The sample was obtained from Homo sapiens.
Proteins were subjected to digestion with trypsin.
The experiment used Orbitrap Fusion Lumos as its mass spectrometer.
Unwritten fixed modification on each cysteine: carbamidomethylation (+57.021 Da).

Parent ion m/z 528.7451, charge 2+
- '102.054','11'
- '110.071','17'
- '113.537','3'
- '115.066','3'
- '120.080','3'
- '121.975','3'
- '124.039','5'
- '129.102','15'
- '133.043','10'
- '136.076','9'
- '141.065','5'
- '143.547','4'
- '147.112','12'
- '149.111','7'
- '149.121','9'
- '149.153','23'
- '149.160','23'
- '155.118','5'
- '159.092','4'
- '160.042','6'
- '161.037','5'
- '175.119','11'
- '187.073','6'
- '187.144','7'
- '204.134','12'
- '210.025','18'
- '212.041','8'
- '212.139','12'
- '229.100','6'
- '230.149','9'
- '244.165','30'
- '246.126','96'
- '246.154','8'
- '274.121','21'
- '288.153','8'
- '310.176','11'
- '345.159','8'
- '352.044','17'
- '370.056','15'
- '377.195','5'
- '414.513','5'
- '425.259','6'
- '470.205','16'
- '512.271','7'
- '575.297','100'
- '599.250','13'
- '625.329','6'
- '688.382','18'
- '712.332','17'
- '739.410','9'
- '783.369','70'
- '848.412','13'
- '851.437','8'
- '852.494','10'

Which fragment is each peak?
102.054 → imm E
129.102 → y(1)-H2O
133.043 → a(1)
136.076 → imm Y
147.112 → y(1)
246.126 → a(2)
274.121 → b(2)
310.176 → y(2)
345.159 → b(3)
470.205 → y(3)
599.250 → y(4)
712.332 → y(5)
783.369 → y(6)

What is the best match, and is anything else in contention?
{"CIAIECYK": 0.99}

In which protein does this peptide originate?
3-ketodihydrosphingosine reductase (KDSR, Q06136), residues 47 to 54.